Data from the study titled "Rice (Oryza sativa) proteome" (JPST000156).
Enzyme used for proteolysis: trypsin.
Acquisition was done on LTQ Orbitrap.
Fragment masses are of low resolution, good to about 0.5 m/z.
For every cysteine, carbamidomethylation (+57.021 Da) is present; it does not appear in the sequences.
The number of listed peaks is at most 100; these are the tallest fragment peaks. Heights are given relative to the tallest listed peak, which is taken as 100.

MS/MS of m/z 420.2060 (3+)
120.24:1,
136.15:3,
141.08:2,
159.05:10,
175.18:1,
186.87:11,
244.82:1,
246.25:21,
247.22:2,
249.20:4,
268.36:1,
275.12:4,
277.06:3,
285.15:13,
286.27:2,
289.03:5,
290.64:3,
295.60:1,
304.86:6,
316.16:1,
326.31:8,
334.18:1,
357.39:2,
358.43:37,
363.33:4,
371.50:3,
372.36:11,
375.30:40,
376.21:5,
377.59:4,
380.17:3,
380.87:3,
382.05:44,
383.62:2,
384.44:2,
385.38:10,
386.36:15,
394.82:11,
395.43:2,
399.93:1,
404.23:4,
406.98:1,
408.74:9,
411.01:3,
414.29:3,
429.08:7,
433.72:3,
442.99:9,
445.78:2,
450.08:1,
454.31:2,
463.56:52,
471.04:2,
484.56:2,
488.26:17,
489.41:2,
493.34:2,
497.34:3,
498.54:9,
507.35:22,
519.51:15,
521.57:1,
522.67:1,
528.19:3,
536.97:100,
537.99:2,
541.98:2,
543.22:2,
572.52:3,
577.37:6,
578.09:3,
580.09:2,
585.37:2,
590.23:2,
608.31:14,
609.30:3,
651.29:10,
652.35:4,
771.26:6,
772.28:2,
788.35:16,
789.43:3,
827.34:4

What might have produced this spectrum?
DAFHHYIEAR (0.99)

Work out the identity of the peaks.
Imm-Y at 136.15 | a2 at 159.05 | b2 at 186.87 | y2 at 246.25 | y5(2+) at 326.31 | y8(3+) at 358.43 | y3 at 375.30 | y3 M+1 at 376.21 | y9(3+) at 382.05 | b6(2+) at 386.36 | y6(2+) at 394.82 | b7(2+) at 442.99 | y7(2+) at 463.56 | y4 at 488.26 | y4 M+1 at 489.41 | b8(2+) at 507.35 | y8(2+) at 536.97 | b5-18 at 590.23 | b5 at 608.31 | b5 M+1 at 609.30 | y5 at 651.29 | y5 M+1 at 652.35 | b6 at 771.26 | b6 M+1 at 772.28 | y6 at 788.35 | y6 M+1 at 789.43

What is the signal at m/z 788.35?
That's y6 at m/z 788.35, in other words the last 6 residues (HYIEAR), charge 1+.

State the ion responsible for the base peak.
m/z 536.97 represents y8(2+), namely the last 8 residues (FHHYIEAR), charge 2+.

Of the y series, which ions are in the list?
y2, y3, y4, y5, y6, y7, y8 and y9.

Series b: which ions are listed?
b2, b5, b6, b7 and b8.